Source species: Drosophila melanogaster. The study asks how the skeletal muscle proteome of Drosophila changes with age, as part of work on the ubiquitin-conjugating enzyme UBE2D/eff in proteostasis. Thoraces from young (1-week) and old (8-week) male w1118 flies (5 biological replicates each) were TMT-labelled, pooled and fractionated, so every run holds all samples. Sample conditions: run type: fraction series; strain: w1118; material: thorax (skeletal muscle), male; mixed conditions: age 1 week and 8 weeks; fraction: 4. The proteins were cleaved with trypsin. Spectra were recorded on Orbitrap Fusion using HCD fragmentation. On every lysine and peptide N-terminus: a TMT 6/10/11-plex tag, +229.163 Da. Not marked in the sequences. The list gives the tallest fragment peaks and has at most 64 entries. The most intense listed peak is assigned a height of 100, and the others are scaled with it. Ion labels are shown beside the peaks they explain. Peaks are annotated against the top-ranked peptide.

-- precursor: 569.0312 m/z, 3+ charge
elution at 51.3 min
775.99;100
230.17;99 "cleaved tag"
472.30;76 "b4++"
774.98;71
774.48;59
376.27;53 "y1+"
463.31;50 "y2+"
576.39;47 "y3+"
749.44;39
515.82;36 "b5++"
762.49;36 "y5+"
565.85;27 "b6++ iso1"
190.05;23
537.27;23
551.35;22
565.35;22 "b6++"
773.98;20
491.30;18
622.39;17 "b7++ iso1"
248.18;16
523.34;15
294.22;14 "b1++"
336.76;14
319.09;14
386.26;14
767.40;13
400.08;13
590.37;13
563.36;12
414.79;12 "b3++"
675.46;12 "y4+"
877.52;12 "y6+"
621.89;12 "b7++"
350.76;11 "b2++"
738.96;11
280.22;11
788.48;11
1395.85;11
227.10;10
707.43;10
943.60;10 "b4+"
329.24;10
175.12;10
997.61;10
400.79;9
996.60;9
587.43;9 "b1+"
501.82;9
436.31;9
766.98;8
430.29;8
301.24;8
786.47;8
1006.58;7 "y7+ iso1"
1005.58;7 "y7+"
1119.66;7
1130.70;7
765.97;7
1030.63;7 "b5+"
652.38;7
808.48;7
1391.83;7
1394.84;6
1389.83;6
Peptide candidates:
1. KIQDSVLSK (very high)
Calculated monoisotopic mass: 1704.0754 Da
Error: -2.1 ppm
Intensity explained: 45%
Cleavages seen: 8 of 8
From protein: Golgi phosphoprotein 3 homolog sauron (sau, Q9VQ93)
Location: 212-220
Taxon: Drosophila melanogaster
Neutral mass: 1704.072 Da